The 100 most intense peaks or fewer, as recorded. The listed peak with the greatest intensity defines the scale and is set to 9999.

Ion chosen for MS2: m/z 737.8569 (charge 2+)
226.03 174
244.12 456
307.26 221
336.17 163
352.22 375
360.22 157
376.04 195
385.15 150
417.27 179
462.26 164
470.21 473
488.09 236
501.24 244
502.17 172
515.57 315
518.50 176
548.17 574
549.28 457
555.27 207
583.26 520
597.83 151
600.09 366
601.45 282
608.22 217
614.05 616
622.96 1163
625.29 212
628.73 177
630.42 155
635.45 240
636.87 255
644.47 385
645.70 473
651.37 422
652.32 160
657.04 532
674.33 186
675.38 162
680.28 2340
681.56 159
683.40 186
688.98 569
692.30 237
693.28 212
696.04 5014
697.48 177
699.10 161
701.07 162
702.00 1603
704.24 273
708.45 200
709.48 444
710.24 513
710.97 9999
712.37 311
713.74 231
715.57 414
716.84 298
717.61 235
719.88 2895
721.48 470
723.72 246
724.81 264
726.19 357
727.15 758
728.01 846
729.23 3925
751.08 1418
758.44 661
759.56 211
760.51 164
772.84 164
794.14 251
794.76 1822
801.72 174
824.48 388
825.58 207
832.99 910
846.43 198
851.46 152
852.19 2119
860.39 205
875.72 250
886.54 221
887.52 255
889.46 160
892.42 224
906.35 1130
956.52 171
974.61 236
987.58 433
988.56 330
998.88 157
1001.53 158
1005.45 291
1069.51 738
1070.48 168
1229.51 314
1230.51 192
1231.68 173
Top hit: DDEQYKILYC(cam)K (90%)
Formula: C65H99N15O22S; Theoretical neutral mass: 1473.6810 Da; Explained intensity: 25%; Bond coverage: 8 of 10; Species: Grouper iridovirus; Order taken from the database: E3-Q4, C10-K11
Explained peaks: 307.26: y(2); 488.09: b(4); 583.26: y(4); 622.96: y(9)++; 651.37: b(5); 652.32: b(5) M+1; 680.28: y(10)++; 696.04: y(5); 729.23: parent-H2O++; 824.48: y(6); 825.58: y(6) M+1; 892.42: b(7); 1005.45: b(8)

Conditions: Species of origin: Grouper iridovirus. Three biological replicates of infected-cell supernatant were analysed; no uninfected control runs are included. Sample details: strain: grouper kidney (GK) cell line; material: culture supernatant (secretome); treatment: Grouper iridovirus infection; dose: MOI 0.1; time: 24 hours post infection; extract: 0.1 µm filtered, 3 kDa concentrated supernatant proteins. The sample was digested using trypsin. Tandem mass spectra were obtained on LTQ Orbitrap Velos by means of CID fragmentation. Fragment m/z values are accurate only to about 0.5.